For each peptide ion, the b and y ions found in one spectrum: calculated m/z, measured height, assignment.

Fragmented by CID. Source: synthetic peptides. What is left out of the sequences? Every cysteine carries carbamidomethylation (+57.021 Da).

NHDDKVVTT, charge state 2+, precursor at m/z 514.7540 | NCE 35
(221.113 : 15) (y2+)
(252.109 : 23) (b2+)
(355.167 : 2) (b6++)
(367.136 : 4) (b3+)
(404.701 : 13) (b7++)
(419.250 : 6) (y4+)
(455.225 : 100) (b8++)
(457.733 : 15) (y8++)
(482.163 : 11) (b4+)
(610.258 : 4) (b5+)
(662.372 : 6) (y6+)
(709.326 : 11) (b6+)
(777.399 : 28) (y7+)
(808.395 : 36) (b7+)
(909.442 : 4) (b8+)

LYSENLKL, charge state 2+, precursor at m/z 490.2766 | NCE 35
(260.197 : 14) (y2+)
(277.155 : 26) (b2+)
(364.187 : 2) (b3+)
(373.281 : 2) (y3+)
(424.729 : 7) (b7++)
(433.735 : 3) (y7++)
(616.366 : 4) (y5+)
(703.398 : 100) (y6+)
(720.356 : 6) (b6+)
(848.451 : 8) (b7+)
(866.462 : 6) (y7+)

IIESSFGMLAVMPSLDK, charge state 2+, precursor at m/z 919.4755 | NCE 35
(356.218 : 2) (b3+)
(375.224 : 3) (y3+)
(443.250 : 3) (b4+)
(462.256 : 3) (y4+)
(530.282 : 3) (b5+)
(559.309 : 78) (y5+)
(581.304 : 1) (y11++)
(677.350 : 5) (b6+)
(690.349 : 100) (y6+)
(698.354 : 2) (y13++)
(734.372 : 5) (b7+)
(741.870 : 2) (y14++)
(789.417 : 44) (y7+)
(806.391 : 12) (y15++)
(860.455 : 49) (y8+)
(862.934 : 6) (y16++)
(865.412 : 15) (b8+)
(973.539 : 26) (y9+)
(978.496 : 15) (b9+)
(1049.534 : 21) (b10+)
(1104.579 : 11) (y10+)
(1148.602 : 51) (b11+)
(1161.601 : 34) (y11+)
(1279.642 : 40) (b12+)
(1308.669 : 12) (y12+)
(1395.701 : 6) (y13+)
(1463.727 : 2) (b14+)
(1482.733 : 7) (y14+)
(1576.811 : 4) (b15+)
(1611.776 : 4) (y15+)
(1691.838 : 1) (b16+)

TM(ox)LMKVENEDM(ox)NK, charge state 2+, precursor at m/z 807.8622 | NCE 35
(249.090 : 17) (b2+)
(362.174 : 67) (b3+)
(408.191 : 67) (y3+)
(493.215 : 17) (b4+)
(523.218 : 33) (y4+)
(604.270 : 33) (b10++)
(621.310 : 17) (b5+)
(652.261 : 33) (y5+)
(683.821 : 50) (y11++)
(720.378 : 50) (b6+)
(766.304 : 100) (y6+)
(849.421 : 33) (b7+)
(895.346 : 83) (y7+)
(994.415 : 100) (y8+)
(1092.506 : 33) (b9+)
(1122.510 : 67) (y9+)
(1207.533 : 67) (b10+)
(1253.550 : 33) (y10+)
(1366.634 : 17) (y11+)

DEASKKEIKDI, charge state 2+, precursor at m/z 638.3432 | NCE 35
(245.077 : 5) (b2+)
(247.129 : 1) (y2+)
(316.114 : 10) (b3+)
(375.224 : 14) (y3+)
(403.146 : 3) (b4+)
(437.274 : 1) (y7++)
(480.790 : 7) (y8++)
(488.308 : 12) (y4+)
(515.282 : 100) (b9++)
(516.308 : 43) (y9++)
(531.241 : 4) (b5+)
(572.796 : 48) (b10++)
(580.830 : 43) (y10++)
(617.350 : 24) (y5+)
(745.445 : 13) (y6+)
(788.378 : 12) (b7+)
(901.463 : 20) (b8+)
(960.572 : 4) (y8+)
(1031.609 : 8) (y9+)
(1144.584 : 2) (b10+)

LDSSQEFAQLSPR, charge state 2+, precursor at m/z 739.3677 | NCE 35
(229.118 : 2) (b2+)
(272.172 : 46) (y2+)
(316.150 : 3) (b3+)
(359.204 : 100) (y3+)
(403.182 : 1) (b4+)
(409.730 : 1) (y7++)
(472.288 : 45) (y4+)
(474.251 : 2) (y8++)
(531.241 : 8) (b5+)
(538.280 : 3) (y9++)
(581.796 : 6) (y10++)
(600.346 : 60) (y5+)
(625.312 : 19) (y11++)
(660.284 : 17) (b6+)
(671.383 : 55) (y6+)
(682.826 : 5) (y12++)
(807.352 : 20) (b7+)
(818.452 : 59) (y7+)
(878.389 : 23) (b8+)
(947.495 : 40) (y8+)
(1006.448 : 30) (b9+)
(1075.553 : 15) (y9+)
(1119.532 : 84) (b10+)
(1162.585 : 7) (y10+)
(1206.564 : 59) (b11+)
(1249.617 : 5) (y11+)
(1303.616 : 2) (b12+)

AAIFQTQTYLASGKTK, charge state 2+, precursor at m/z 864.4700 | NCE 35
(248.160 : 2) (y2+)
(256.166 : 4) (b3+)
(376.255 : 4) (y3+)
(403.234 : 7) (b4+)
(433.277 : 14) (y4+)
(434.250 : 3) (y8++)
(520.309 : 34) (y5+)
(531.293 : 7) (b5+)
(548.803 : 1) (y10++)
(591.346 : 48) (y6+)
(599.327 : 6) (y11++)
(632.340 : 9) (b6+)
(663.357 : 10) (y12++)
(704.430 : 40) (y7+)
(736.891 : 58) (y13++)
(740.893 : 2) (b14++)
(760.399 : 6) (b7+)
(791.417 : 5) (b15++)
(793.433 : 31) (y14++)
(828.951 : 6) (y15++)
(867.493 : 7) (y8+)
(968.541 : 60) (y9+)
(1024.510 : 8) (b9+)
(1096.600 : 48) (y10+)
(1137.594 : 10) (b10+)
(1197.647 : 100) (y11+)
(1208.631 : 8) (b11+)
(1295.663 : 3) (b12+)
(1325.706 : 40) (y12+)
(1352.684 : 1) (b13+)
(1472.774 : 25) (y13+)
(1480.779 : 2) (b14+)
(1581.827 : 4) (b15+)